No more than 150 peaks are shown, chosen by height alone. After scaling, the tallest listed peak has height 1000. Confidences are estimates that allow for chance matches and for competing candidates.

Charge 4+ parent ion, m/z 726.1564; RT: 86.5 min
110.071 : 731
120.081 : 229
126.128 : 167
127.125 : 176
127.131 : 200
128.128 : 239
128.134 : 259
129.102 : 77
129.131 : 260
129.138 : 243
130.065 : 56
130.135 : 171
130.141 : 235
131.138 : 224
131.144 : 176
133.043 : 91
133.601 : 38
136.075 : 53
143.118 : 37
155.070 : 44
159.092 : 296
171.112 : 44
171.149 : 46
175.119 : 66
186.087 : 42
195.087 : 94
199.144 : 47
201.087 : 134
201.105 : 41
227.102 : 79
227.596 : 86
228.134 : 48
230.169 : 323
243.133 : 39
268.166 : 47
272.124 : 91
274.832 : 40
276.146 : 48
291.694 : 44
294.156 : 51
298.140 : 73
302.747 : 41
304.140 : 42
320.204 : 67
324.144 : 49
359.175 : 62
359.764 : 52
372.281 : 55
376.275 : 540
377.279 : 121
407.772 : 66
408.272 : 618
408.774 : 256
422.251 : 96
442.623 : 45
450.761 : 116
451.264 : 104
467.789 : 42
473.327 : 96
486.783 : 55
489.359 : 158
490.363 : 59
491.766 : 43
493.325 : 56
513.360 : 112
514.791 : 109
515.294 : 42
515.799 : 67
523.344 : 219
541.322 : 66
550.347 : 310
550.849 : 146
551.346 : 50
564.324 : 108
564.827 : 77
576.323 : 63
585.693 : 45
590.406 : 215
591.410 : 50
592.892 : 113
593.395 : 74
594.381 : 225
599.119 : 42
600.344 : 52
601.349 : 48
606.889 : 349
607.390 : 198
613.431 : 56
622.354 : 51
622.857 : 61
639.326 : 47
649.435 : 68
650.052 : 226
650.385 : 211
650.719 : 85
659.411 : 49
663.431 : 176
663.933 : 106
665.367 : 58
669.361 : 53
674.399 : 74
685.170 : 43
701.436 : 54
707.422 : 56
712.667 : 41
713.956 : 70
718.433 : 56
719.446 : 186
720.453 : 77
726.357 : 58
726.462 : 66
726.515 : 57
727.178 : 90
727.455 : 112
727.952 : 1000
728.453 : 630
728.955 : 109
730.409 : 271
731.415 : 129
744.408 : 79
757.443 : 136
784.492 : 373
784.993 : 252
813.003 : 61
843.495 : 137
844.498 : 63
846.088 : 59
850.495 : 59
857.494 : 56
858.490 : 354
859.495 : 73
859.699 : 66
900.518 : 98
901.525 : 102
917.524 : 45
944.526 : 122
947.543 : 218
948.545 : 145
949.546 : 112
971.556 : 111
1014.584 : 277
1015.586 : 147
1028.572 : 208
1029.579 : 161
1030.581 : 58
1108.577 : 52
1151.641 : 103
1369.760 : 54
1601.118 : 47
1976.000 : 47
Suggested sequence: [+229.1629]-GLLC[+57.0215]GLGAGVAEAVVVVC[+57.0215]PMETIK[+229.1629], near certain, 99%
Modified residues: a TMT 6/10/11-plex tag on the N-terminus, carbamidomethylation on C4, carbamidomethylation on C18 and a TMT 6/10/11-plex tag on K24; Elemental formula: C122[13C]8H223N29[15N]2O36S3; Theoretical neutral mass: 2900.5943 Da; Precursor error: +0.7 ppm; Explained intensity: 32%; Cleavages seen: 12 of 23; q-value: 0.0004; Protein match: Tricarboxylate transport protein, mitochondrial (Slc25a1, Q8JZU2); Position in protein: 124-147; Species: Mus musculus; Precursor neutral mass: 2900.596 Da; Stretches of unproven order: G1-L3, C4-G5, V10-C18
Peak annotations: 126.128 tag reporter, 127.125 tag reporter, 127.131 tag reporter, 128.128 tag reporter, 128.134 tag reporter, 129.131 tag reporter, 129.138 tag reporter, 130.135 tag reporter, 130.141 tag reporter, 131.138 tag reporter, 131.144 tag reporter, 133.043 C(cam) immonium, 230.169 whole tag, 372.281 a2, 376.275 y1, 377.279 y1 isotope, 489.359 y2, 490.363 y2 isotope, 513.360 b3, 590.406 y3, 591.410 y3 isotope, 701.436 y4-H2O, 719.446 y4, 720.453 y4 isotope, 730.409 b5, 731.415 b5 isotope, 843.495 b6, 844.498 b6 isotope, 850.495 y5, 900.518 b7, 901.525 b7 isotope, 947.543 y6, 948.545 y6 isotope, 949.546 y6 2nd isotope, 971.556 b8, 1028.572 b9, 1029.579 b9 isotope, 1030.581 b9 2nd isotope

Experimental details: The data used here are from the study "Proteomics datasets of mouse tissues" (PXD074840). The sample comes from Mus musculus. Sample conditions: strain: C57BL/6N; sex: male and female mixed in TMT set. Protein cleavage by trypsin. Spectra were acquired by HCD fragmentation; the instrument was Orbitrap Exploris 240.